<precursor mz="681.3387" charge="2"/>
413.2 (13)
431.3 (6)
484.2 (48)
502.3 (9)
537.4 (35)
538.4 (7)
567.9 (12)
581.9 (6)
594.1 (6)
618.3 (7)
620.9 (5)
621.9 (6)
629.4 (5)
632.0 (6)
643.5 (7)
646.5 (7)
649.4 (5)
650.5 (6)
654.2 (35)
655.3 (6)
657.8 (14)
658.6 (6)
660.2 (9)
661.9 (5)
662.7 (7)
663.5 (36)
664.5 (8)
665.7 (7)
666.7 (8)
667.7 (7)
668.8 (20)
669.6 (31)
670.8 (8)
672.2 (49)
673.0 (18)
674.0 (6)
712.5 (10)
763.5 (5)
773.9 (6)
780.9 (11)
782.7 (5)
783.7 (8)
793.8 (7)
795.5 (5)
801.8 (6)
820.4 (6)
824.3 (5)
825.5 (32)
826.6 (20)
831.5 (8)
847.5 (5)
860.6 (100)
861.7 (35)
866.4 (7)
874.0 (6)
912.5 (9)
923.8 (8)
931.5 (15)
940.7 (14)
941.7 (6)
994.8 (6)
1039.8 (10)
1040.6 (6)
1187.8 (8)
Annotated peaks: 537.4 [y4] | 650.5 [y5] | 763.5 [y6] | 860.6 [y7] | 931.5 [y8] | 632.0 [y11(2+)] | 431.3 [b4] | 502.3 [b5] | 712.5 [b7] | 825.5 [b8] | 912.5 [b9] | 1040.6 [b10] | 1187.8 [b11] | 413.2 [b4-18] | 484.2 [b5-18] | 672.2 [p-18(2+)] | 538.4 [y4 M+1] | 826.6 [b8 M+1] | 861.7 [y7 M+1]
Proposed sequence: [Acetyl]-GDESAPLLSQFR (0.99)
Molecular formula: C59H92N16O21
Calculated mass: 1360.6623 Da
Mass error: +0.4 ppm
Bond coverage: 9 of 11
Protein match: Nramp family protein (SmNramp1, D8S1L2)
Taxon: Selaginella moellendorffii
Measured neutral mass: 1360.663 Da

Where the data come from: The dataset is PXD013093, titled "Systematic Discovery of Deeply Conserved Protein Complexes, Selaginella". The sample derives from Selaginella moellendorffii. The sample: run type: fraction series; material: green tissue; extract: native protein extract, size exclusion chromatography; fraction: SEC fraction 05. The digest was prepared with trypsin. MS instrument: Orbitrap Fusion Lumos. MS2 resolution: low (0.5 m/z tolerance).